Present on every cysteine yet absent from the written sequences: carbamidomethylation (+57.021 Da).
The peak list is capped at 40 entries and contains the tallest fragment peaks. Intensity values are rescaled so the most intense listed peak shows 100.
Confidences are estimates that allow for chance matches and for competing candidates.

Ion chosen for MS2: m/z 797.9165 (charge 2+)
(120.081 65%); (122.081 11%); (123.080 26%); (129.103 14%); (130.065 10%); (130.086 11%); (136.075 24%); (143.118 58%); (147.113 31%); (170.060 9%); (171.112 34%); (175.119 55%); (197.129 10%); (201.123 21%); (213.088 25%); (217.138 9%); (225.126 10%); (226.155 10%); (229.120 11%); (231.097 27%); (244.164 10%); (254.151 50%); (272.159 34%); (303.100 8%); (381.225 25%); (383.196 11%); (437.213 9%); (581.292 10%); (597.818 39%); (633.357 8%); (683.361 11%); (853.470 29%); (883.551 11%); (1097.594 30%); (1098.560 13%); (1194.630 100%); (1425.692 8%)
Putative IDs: {"GITEPPFGIFVFDR": "high, 99%"}
Modified residues: none
Chemical formula: C77H111N17O20
Precursor error: -0.4 ppm
Explained intensity: 59%
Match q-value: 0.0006
Protein match: Desmoglein 2 (Dsg2, A0A8I6AG90)
Residues: 99-112
Protein's organism: Rattus norvegicus
Precursor neutral mass: 1593.818 Da
Order taken from the database: G1-I2, P5-V11, F12-D13
Fragment ions: 120.08 imm. F, 143.12 a2+, 171.11 b2+, 175.12 y1+, 213.09 internal TE-H2O, 231.10 internal TE, 244.16 a3+, 254.15 b3-H2O+, 272.16 b3+, 383.20 b4-H2O+, 437.21 y3+, 597.82 y10++, 1194.63 y10+

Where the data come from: Taxonomy: Rattus norvegicus. Recorded for this sample: material: neonatal cardiomyocyte and sympathetic neuron co-culture cells; treatment: co-culture with sympathetic stellate neurons. enzyme=trypsin. Recorded on Q Exactive.